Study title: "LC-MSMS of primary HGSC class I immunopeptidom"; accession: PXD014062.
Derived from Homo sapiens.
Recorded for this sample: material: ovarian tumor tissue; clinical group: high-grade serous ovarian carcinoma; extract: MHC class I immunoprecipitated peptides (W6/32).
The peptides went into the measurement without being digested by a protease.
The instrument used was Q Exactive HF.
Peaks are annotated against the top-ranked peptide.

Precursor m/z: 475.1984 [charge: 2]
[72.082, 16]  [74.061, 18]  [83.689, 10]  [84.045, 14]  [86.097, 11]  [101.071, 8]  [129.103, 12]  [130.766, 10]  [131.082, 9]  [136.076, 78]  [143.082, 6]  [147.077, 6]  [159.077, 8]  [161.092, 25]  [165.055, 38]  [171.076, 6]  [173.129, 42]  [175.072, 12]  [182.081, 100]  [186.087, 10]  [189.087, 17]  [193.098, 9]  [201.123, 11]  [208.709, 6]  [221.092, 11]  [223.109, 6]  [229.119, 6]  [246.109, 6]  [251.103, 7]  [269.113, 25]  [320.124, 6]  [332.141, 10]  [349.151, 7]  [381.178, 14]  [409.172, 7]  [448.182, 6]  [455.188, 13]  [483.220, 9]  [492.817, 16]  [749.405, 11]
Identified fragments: 74.061 a1 | 84.045 imm Q-NH3 | 101.071 imm Q | 136.076 imm Y | 147.077 SS-CO internal | 161.092 a2 | 171.076 b2-H2O | 175.072 SS internal | 182.081 y1 | 186.087 GQ internal | 189.087 b2 | 193.098 GY-CO internal | 221.092 GY internal | 246.109 b3 | 251.103 y2-H2O | 269.113 y2 | 349.151 YGQ internal | 381.178 a4 | 409.172 b4 | 448.182 b5-H2O
Proposed peptide: TSGYGQSSY (confidence 99%)
PTMs: none | Formula: C40H56N10O17 | Share of listed intensity explained: 60% | Bonds covered: 5 of 8 | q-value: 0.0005 | Protein match: RNA-binding protein FUS (FUS, P35637) | Taxon: Homo sapiens | Measured neutral mass: 948.382 Da | Order not shown by the fragments: T1-S2, G5-S7